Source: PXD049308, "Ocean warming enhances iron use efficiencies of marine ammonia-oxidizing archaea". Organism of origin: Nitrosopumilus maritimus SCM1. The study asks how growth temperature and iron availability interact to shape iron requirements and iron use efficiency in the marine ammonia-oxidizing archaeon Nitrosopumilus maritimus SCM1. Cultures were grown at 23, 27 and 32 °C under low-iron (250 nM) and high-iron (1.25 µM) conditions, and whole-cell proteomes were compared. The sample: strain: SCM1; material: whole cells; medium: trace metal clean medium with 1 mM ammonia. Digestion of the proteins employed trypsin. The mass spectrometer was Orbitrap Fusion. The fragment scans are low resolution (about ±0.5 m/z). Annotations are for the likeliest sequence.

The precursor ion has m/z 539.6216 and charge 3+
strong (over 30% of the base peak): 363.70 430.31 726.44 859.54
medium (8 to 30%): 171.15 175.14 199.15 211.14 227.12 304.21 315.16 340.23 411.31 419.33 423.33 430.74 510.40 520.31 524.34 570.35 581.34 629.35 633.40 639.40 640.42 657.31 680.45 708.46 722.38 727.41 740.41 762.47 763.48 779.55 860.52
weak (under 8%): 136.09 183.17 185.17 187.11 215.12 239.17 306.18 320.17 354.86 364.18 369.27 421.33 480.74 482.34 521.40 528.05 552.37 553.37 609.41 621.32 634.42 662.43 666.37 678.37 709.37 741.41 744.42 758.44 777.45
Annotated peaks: 175.14 (y1) | 306.18 (y2) | 419.33 (y3) | 520.31 (y4) | 633.40 (y5) | 762.47 (y6) | 859.54 (y7) | 430.31 (y7^2) | 480.74 (y8^2) | 524.34 (y9^2) | 239.17 (b2) | 423.33 (b4) | 570.35 (b5) | 657.31 (b6) | 758.44 (b7) | 744.42 (y6-H2O) | 552.37 (b5-H2O) | 639.40 (b6-H2O) | 211.14 (a2) | 629.35 (a6) | 740.41 (y13^2 or b7-H2O) | 521.40 (y4 13C) | 634.42 (y5 13C) | 763.48 (y6 13C) | 860.52 (y7 13C)
Ranking: {"HTLAFSTPELTLMR": "99%"}
Molecular formula: C72H117N19O21S; Mass error: +2.3 ppm; Backbone bonds with an ion: 11 of 13; Source protein: Zinc-ribbon domain-containing protein (Nmar_0211, A9A2X9); Precursor neutral mass: 1615.843 Da; Residues whose order the peaks leave open: H1-T2, L3-A4